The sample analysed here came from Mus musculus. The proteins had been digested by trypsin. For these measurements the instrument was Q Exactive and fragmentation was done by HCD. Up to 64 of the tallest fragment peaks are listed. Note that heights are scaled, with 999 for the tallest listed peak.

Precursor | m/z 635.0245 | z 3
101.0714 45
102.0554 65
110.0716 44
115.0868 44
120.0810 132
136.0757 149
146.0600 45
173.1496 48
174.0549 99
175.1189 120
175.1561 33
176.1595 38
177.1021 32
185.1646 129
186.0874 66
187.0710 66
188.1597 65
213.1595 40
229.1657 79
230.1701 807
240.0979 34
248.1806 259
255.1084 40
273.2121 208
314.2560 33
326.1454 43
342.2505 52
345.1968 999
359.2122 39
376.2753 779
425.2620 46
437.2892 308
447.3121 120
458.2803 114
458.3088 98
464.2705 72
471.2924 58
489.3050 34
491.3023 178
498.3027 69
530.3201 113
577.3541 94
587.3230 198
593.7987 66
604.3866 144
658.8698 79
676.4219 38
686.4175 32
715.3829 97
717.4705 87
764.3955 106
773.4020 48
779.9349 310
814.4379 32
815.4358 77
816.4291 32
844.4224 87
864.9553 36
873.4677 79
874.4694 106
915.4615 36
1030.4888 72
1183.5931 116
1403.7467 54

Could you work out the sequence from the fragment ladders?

The precursor ion (m/z 635.0245, charge 3+) has a neutral mass of 1902.052 Da.

Starting from water plus a proton (19.018), the y series reads from the C-terminus:
y1 376.2753: +357.2575 = K(+229.16)
y2 491.3023: +115.0270 = D
y3 604.3866: +113.0843 = L/I
y4 717.4705: +113.0839 = L/I
Subtract the last y ion from the whole peptide (MH+): 1185.59 = a gap that this step does not resolve

b ladder as read from the N-terminus, with a proton (1.007) as the base:
b1 345.1968: +344.1895 = maybe D, after taking off the terminal +229.16
b2 458.2803: +113.0835 = L/I
b3 587.3230: +129.0427 = E
b4 715.3829: +128.0599 = Q
b5 844.4224: +129.0395 = E
b6 915.4615: +71.0391 = A
b7 1030.4888: +115.0273 = D

b 1030.4888 plus y 717.4705 differs from the neutral mass plus two protons by 156.11 = R

What the steps support is [344.1895]LEQEADRLLDK(tmt); they leave the rest open. L stands for leucine or isoleucine, which have the same mass.

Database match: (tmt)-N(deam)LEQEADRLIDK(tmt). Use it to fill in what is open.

344.1895 = (tmt)-N(deam) (calculated 344.190)
Whole peptide: calculated 1902.046 Da, measured 1902.052.

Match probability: 99%
Assigned peaks:
ion	m/z
imm Q	101.0714
imm E	102.0554
int(AD)	187.0710
whole tag	230.1701
b_1	345.1968
y_1	376.2753
y_5^2+	437.2892
b_2	458.2803
y_2	491.3023
int(DRLI)	498.3027
y_7^2+	530.3201
b_3	587.3230
b_8^2+	593.7987
y_3	604.3866
y_9^2+	658.8698
b_4	715.3829
y_4	717.4705
b_11^2+	764.3955
y_11^2+	779.9349
a_5	816.4291
b_5	844.4224
b_6	915.4615
b_7	1030.4888